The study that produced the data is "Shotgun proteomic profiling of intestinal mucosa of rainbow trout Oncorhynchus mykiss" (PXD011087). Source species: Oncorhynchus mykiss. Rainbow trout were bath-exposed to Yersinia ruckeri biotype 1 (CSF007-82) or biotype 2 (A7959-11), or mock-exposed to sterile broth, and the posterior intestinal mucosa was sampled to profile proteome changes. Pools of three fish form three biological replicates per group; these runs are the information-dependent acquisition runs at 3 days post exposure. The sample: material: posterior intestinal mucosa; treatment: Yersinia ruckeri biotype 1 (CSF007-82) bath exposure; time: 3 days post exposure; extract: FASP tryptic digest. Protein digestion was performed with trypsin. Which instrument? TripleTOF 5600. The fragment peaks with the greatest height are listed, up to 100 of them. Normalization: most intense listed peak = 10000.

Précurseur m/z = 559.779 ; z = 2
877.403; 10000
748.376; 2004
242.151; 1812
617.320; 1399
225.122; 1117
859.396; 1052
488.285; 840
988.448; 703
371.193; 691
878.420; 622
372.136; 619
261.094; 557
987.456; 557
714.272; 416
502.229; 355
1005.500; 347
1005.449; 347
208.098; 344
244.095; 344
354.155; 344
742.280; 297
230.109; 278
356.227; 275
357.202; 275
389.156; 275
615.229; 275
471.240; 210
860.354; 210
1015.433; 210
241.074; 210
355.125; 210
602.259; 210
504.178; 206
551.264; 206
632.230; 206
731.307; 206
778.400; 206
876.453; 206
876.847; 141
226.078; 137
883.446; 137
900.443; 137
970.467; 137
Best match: LQEMENQVK - 99%
PTMs: none
Molecular formula: C46H79N13O17S
Share of listed intensity explained: 74%
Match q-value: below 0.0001
Precursor neutral mass: 1117.543 Da
Order taken from the database: N6-K9
Peak assignments:
  225.122 b2-NH3
  242.151 b2
  356.227 y3-H2O
  371.193 b3
  488.285 y4
  502.229 b4
  504.178 int EMEN
  551.264 precursor-NH3^2+
  617.320 y5
  748.376 y6
  859.396 y7-H2O
  877.403 y7
  987.456 y8-H2O
  988.448 y8-NH3
  1005.449 y8